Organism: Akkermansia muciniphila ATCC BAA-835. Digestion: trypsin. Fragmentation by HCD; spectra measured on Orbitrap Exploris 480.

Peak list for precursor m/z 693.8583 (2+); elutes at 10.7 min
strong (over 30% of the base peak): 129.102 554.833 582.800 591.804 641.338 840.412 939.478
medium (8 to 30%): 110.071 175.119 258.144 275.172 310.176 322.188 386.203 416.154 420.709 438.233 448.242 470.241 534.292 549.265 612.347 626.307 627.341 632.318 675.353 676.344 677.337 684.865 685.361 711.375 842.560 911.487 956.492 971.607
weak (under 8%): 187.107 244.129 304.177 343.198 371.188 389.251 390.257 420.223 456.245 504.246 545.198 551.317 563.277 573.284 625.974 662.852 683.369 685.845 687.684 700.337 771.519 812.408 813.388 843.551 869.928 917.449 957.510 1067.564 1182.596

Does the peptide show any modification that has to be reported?
No.

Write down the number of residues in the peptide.
It has 12 residues.

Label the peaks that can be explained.
591.804 b10^2+ | 641.338 b11^2+ | 582.800 b10-H2O^2+ | 840.412 b7 | 939.478 b8 | 420.709 b7^2+ | 685.361 prec-H2O^2+ iso1 | 534.292 b9^2+ | 684.865 prec-H2O^2+ | 676.344 y6 | 110.071 immonium H | 448.242 y4 | 470.241 b8^2+ | 911.487 a8 | 711.375 b6 | 343.198 internal-VKD | 1067.564 b9 | 683.369 a6 | 1182.596 b10 | 187.107 y2-H2O | 244.129 internal-KD | 304.177 b2

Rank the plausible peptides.
* FRNHGVEVKDVS (99%)

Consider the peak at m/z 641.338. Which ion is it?
The ion b11^2+ accounts for m/z 641.338: the first 11 residues (FRNHGVEVKDV), charge 2+.

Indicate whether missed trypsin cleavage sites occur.
Cleavage was missed after R2 and K9, for a total of 2.

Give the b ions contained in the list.
b2, b6, b7, b8, b9, b10 and b11.

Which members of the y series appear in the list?
y4 and y6.